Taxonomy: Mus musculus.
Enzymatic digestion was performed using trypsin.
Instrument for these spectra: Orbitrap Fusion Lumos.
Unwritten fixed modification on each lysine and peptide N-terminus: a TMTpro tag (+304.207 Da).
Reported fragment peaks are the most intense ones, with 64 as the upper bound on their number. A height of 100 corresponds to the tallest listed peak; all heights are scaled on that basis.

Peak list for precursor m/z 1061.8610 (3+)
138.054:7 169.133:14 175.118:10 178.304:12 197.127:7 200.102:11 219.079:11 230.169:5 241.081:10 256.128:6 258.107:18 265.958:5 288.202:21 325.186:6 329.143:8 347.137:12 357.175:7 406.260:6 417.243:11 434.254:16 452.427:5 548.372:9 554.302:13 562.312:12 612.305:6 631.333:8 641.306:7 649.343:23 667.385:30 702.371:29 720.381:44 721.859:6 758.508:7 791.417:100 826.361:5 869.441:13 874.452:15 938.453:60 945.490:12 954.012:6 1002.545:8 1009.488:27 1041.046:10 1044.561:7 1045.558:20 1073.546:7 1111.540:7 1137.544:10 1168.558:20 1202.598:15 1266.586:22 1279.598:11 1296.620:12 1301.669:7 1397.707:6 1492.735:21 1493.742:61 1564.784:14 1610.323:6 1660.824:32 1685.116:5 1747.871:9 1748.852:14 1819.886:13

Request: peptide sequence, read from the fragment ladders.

Precursor (3+) at m/z 1061.8610: neutral mass 3182.561 Da.

y series, read from the C-terminus, starting from water plus a proton (19.018):
y1 175.118: +156.100 = R
y2 288.202: +113.084 = L/I
y3 417.243: +129.041 = E
y4 554.302: +137.059 = H
y5 667.385: +113.083 = L/I
y7 869.441: +202.056 = a gap that could be D + S
y9 1111.540: +242.099 = a gap that could be N + Q
y10 1168.558: +57.018 = G
y11 1296.620: +128.062 = Q
y13 1492.735: +196.115 = a gap that could be P + V
y15 1660.824: +168.089 = a gap that could be A + P
y16 1747.871: +87.047 = S
MH+ exceeds the last y ion by 1435.70, corresponding to an open gap

The b ions, taken from the N-terminus, build up from a proton (1.007):
b1 434.254: +433.247 = E with the terminal +304.21
b2 562.312: +128.058 = Q
b3 649.343: +87.031 = S
b4 720.381: +71.038 = A
b5 791.417: +71.036 = A
b6 938.453: +147.036 = M(+15.99)
b7 1009.488: +71.035 = A
b8 1137.544: +128.056 = Q
b9 1266.586: +129.042 = E

Joining the ladders at b 1266.586 and y 1747.871: 170.12 = a gap that could be A + V, or G + L/I

So far the sequence reads EQSAAM(ox)AQE<170.12>S<168.089><196.115>QG<242.099><202.056>LHELR, with masses in place of the unread parts. L = Leu or Ile.

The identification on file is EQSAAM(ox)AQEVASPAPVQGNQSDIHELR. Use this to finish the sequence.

VA weighs 170.106, for the gap of 170.12.
PA weighs 168.090, for the gap of 168.089.
PV weighs 196.121, for the gap of 196.115.
NQ weighs 242.102, for the gap of 242.099.
SD weighs 202.059, for the gap of 202.056.
Its calculated mass is 3182.559 Da, and the precursor gives 3182.561.

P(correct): 99%
Fragment matches:
y1+: 175.118
y2+: 288.202
y3+: 417.243
y4+: 554.302
y5+: 667.385
y7+: 869.441
y9+: 1111.540
y10+: 1168.558
y11+: 1296.620
y13+: 1492.735
y15+: 1660.824
y16+: 1747.871
b1+: 434.254
b2+: 562.312
b3+: 649.343
b4+: 720.381
b5+: 791.417
b6+: 938.453
b7+: 1009.488
b8+: 1137.544
b9+: 1266.586
y11-NH3+: 1279.598
b3-H2O+: 631.333
b4-H2O+: 702.371
b6-CH4SO+: 874.452
b7-CH4SO+: 945.490
b8-CH4SO+: 1073.546
b9-CH4SO+: 1202.598
a1+: 406.260
internal PV-CO: 169.133
internal PV: 197.127
internal AQ: 200.102
internal AM(ox): 219.079
internal ASP: 256.128
internal QE: 258.107
internal PVQ: 325.186
internal AQE: 329.143
internal M(ox)AQ: 347.137
internal QEV: 357.175